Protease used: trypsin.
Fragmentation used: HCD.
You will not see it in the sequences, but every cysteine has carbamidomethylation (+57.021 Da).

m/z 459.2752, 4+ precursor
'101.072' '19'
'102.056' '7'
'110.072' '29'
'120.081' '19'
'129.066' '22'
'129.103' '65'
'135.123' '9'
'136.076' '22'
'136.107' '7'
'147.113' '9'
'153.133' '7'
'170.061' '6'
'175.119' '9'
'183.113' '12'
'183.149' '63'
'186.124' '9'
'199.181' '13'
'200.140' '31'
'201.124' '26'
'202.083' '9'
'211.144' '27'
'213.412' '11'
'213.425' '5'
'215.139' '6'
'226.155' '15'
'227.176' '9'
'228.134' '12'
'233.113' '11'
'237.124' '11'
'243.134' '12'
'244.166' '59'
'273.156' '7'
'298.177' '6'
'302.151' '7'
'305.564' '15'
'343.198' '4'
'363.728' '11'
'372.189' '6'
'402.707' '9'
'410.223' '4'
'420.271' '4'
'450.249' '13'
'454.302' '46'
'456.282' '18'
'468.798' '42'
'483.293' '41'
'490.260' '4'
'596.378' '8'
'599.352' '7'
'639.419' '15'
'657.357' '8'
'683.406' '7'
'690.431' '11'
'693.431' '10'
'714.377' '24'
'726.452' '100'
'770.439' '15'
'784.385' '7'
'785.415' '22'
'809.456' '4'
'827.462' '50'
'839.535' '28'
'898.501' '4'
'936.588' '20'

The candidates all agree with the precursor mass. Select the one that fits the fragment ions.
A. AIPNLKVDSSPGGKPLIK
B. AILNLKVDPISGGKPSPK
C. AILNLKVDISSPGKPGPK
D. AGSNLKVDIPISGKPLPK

The peptide is AGSNLKVDIPISGKPLPK (D). The counts of b and y ions that match are 2 for A, 2 for B, 2 for C and 13 for D.

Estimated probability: 0.99
Explained peaks: y1+ +K (147.11), y2+ +P (244.17), y4+ +PL (454.30), y6+ +GK (639.42), y7+ +S (726.45), y7++ (363.73), y8+ +I (839.54), y8++ (420.27), y9+ +P (936.59), y9++ (468.80), b2+ +AG (129.07), b8+ (785.42), b9+ +I (898.50), y1-H2O+ (129.10), y2-H2O+ (226.16), a2+ (101.07), internal SGK (273.16), internal PIS (298.18), internal KVD (343.20), internal GSNL (372.19), internal LKVD (456.28), internal PISGK (483.29)